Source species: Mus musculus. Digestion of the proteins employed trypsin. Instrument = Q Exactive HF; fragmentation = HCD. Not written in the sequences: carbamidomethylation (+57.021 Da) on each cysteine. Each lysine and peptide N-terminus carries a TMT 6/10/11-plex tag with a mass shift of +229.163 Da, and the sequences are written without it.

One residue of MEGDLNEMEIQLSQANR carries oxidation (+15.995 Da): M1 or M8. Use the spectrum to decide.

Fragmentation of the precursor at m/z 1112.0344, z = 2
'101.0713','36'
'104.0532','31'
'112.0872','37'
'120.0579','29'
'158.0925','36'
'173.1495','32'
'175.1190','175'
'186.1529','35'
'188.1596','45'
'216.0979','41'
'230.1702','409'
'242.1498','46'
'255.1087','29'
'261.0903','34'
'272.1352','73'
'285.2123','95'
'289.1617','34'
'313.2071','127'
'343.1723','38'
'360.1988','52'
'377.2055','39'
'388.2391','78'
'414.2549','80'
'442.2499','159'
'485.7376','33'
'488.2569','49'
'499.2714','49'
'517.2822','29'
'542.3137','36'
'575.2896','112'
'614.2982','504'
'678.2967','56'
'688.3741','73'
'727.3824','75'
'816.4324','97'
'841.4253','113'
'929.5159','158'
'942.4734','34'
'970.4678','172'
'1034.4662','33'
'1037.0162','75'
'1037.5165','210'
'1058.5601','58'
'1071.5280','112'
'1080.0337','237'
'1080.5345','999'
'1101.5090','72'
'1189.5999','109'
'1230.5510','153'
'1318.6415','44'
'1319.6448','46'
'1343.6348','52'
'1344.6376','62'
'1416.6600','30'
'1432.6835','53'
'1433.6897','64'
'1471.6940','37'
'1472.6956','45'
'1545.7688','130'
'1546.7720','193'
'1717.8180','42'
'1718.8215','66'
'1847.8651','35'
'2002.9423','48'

With the modification on M1 there is a fit to b4 at 678.2967, y10 at 1189.5999 and y13 at 1545.7688; with it on M8 there is not. M1 is the modified position, so the peptide reads M(ox)EGDLNEMEIQLSQANR.

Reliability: high, 99%
Annotated peaks:
175.12 y1
289.16 y2
360.20 y3
488.26 y4
575.29 y5
688.37 y6
816.43 y7
929.52 y8
1058.56 y9
1189.60 y10
1318.64 y11
1432.68 y12
1545.77 y13
1717.82 y15
377.21 b1
678.30 b4
1034.47 b7
158.09 y1-NH3
272.14 y2-NH3
343.17 y3-NH3
442.25 b2-CH4SO
499.27 b3-CH4SO
614.30 b4-CH4SO
727.38 b5-CH4SO
841.43 b6-CH4SO
970.47 b7-CH4SO
1101.51 b8-CH4SO
1230.55 b9-CH4SO
1343.63 b10-CH4SO
1471.69 b11-CH4SO
1080.03 precursor-CH4SO^2
101.07 imm(Q)
104.05 imm(M)
112.09 imm(R-NH3)
230.17 tag ion
1319.64 y11+i
1344.64 b10-CH4SO+i
1433.69 y12+i
1472.70 b11-CH4SO+i
1546.77 y13+i
1718.82 y15+i